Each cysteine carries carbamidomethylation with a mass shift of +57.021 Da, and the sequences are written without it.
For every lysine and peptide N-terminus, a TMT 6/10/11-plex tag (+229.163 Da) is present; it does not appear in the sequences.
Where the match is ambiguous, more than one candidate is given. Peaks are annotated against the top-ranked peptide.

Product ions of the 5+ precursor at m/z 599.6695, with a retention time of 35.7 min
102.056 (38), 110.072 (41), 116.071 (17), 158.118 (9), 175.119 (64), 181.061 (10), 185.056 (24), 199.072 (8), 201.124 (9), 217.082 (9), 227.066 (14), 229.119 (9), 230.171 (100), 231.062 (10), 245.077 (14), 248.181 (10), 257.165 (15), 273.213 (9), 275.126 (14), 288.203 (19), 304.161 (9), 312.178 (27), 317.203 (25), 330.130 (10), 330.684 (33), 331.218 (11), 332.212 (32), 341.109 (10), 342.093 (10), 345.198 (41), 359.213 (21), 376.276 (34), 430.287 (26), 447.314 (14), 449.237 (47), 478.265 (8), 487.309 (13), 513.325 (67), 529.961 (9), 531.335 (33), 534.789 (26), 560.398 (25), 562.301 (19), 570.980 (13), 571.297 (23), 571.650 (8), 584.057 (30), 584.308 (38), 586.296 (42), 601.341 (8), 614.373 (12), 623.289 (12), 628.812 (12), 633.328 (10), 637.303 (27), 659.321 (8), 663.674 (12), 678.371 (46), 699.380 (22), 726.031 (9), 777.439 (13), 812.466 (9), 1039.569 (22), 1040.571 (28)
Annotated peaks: 102.056 -> E immonium | 110.072 -> H immonium | 175.119 -> y(1) | 230.171 -> tag ion | 312.178 -> y(2) | 317.203 -> b(1) | 330.130 -> internal-GEE[+14.0157] | 430.287 -> b(2) | 449.237 -> y(3) | 478.265 -> y(7) 2+ | 513.325 -> b(3)-H2O | 531.335 -> b(3) | 571.297 -> y(9) 2+ | 586.296 -> y(4) | 614.373 -> b(4)-CH4SO | 628.812 -> y(10) 2+ | 678.371 -> b(4) | 699.380 -> y(5) | 777.439 -> b(5) | 812.466 -> y(6)
Possible identities:
1) SLTM[+15.9949]VEDNEDDDEDGEE[+14.0157]LLHHHR (prob. 0.75)
2) SLTM[+15.9949]VEDNEDDDEDGE[+14.0157]ELLHHHR (prob. 0.10)
Neutral mass: 2993.311 Da

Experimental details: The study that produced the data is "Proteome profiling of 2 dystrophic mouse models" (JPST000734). The sample was sourced from Mus musculus. Conditions of this sample: strain: C57BL/6 background; material: tibialis anterior muscle; health: mixed: healthy and Duchenne muscular dystrophy models; time: 16 weeks of age; multiplexed genotypes: wild type, mdx, mdx52 (3 mice each); fraction: IEF fraction 39. Proteins were digested with trypsin. The mass spectrometer used was Q Exactive, with HCD as the fragmentation method.